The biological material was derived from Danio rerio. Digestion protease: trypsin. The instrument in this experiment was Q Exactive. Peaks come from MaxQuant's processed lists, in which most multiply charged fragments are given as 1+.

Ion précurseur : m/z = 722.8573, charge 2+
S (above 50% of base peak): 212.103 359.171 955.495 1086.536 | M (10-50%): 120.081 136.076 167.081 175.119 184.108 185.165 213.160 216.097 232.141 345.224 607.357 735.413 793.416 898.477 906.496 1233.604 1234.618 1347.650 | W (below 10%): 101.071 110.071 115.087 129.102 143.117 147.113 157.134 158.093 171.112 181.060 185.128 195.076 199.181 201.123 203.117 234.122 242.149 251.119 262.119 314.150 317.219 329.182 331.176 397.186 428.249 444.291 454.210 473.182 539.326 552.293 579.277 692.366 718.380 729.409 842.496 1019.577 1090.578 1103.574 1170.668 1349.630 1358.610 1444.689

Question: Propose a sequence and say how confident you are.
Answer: PNFMGYQYVLGR, confident

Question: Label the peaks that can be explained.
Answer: 955.50 y8; 212.10 b2; 1086.54 y9; 359.17 b3; 1347.65 y11; 185.17 VL-CO internal; 1233.60 y10; 735.41 y6; 898.48 y7; 184.11 a2; 607.36 y5; 120.08 Imm-F; 213.16 VL internal; 345.22 y3; 232.14 y2; 136.08 Imm-Y; 175.12 y1; 234.12 NF-CO internal; 444.29 y4; 331.18 a3; 262.12 NF internal; 143.12 LG-CO internal; 158.09 y1-NH3; 718.38 y6-NH3; 195.08 b2-NH3; 101.07 Imm-Q; 473.18 b4-NH3; 171.11 LG internal

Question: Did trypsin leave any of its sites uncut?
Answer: None present.

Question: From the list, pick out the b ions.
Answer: b2 and b3.

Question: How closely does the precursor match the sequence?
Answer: The computed m/z is 722.8557; the error is therefore +2.2 ppm.

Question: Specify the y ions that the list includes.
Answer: y1, y2, y3, y4, y5, y6, y7, y8, y9, y10 and y11.